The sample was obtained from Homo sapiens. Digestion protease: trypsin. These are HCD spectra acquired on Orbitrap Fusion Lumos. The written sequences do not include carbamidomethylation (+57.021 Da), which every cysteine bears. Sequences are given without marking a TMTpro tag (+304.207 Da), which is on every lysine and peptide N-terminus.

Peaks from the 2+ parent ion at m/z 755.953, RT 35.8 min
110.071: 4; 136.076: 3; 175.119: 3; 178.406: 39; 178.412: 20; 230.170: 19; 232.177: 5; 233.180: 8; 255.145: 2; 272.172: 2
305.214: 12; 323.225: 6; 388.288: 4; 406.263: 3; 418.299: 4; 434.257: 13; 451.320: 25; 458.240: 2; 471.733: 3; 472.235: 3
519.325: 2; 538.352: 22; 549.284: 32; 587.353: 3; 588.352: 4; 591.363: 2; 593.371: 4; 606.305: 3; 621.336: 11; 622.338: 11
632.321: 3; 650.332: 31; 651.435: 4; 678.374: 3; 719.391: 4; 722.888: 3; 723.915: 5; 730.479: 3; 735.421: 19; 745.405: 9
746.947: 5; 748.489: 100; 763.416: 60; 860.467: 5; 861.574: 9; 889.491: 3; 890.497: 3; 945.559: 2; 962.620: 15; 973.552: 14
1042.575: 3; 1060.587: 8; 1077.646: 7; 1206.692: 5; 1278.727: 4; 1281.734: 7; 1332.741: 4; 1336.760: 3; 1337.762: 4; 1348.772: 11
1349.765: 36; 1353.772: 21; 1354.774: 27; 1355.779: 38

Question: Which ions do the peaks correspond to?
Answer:
* 451.320 = y(1) +K
* 538.352 = y(2) +S
* 651.435 = y(3) +L
* 748.489 = y(4) +P
* 861.574 = y(5) +L
* 962.620 = y(6) +T
* 1077.646 = y(7) +D
* 434.257 = b(1) +E
* 549.284 = b(2) +D
* 650.332 = b(3) +T
* 763.416 = b(4) +L
* 860.467 = b(5) +P
* 973.552 = b(6) +L
* 1060.587 = b(7) +S
* 730.479 = y(4)-H2O
* 632.321 = b(3)-H2O
* 745.405 = b(4)-H2O
* 1042.575 = b(7)-H2O
* 406.263 = a(1)
* 622.338 = a(3)
* 735.421 = a(4)
* 945.559 = a(6)
* 746.947 = precursor-H2O++
* 305.214 = intact tag

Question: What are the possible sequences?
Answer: EDTLPLSK (confidence 99%)

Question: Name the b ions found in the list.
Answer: b1, b2, b3, b4, b5, b6 and b7.

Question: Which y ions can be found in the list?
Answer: y1, y2, y3, y4, y5, y6 and y7.